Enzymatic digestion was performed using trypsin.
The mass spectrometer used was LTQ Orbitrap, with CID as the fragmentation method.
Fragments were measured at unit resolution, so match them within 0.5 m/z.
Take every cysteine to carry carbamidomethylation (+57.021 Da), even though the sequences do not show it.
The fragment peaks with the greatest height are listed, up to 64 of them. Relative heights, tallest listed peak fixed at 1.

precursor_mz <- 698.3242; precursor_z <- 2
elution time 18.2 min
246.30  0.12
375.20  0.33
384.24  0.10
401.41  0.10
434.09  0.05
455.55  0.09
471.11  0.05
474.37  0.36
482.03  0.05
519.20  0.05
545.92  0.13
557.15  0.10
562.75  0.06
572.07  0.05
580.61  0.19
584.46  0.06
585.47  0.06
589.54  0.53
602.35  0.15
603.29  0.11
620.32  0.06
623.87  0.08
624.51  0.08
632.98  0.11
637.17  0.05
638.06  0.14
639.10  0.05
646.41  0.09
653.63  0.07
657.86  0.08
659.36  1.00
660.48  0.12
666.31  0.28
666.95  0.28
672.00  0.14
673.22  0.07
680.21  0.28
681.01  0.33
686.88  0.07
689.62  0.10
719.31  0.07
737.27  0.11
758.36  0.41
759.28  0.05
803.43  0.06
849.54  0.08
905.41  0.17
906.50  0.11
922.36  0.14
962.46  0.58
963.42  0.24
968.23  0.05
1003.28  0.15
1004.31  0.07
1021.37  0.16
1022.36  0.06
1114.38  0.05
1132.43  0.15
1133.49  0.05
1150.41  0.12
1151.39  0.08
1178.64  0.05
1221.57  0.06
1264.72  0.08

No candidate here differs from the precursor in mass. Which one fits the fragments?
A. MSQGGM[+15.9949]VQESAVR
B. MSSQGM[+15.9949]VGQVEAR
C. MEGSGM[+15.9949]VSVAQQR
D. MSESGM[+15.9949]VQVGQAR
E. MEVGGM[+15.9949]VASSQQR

Pick B, MSSQGM[+15.9949]VGQVEAR. Matched b and y ions per candidate: 5 for A, 20 for B, 3 for C, 8 for D and 6 for E.

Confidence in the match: 99%
Fragment ions: [(659.36, "y6"), (962.46, "y9"), (589.54, "y11^2+"), (758.36, "y7"), (474.37, "y4"), (375.20, "y3"), (963.42, "y9 isotope"), (905.41, "y8"), (1021.37, "b10"), (602.35, "y5"), (1132.43, "b11-H2O"), (922.36, "b9"), (545.92, "y10^2+"), (1150.41, "b11"), (660.48, "y6 isotope"), (737.27, "b7"), (632.98, "y12^2+"), (906.50, "y8 isotope"), (689.62, "parent-H2O^2+"), (623.87, "y12-H2O^2+"), (1264.72, "y12"), (1151.39, "b11 isotope"), (719.31, "b7-H2O"), (620.32, "b6-H2O"), (1221.57, "b12"), (1022.36, "b10 isotope"), (434.09, "b4"), (759.28, "y7 isotope")]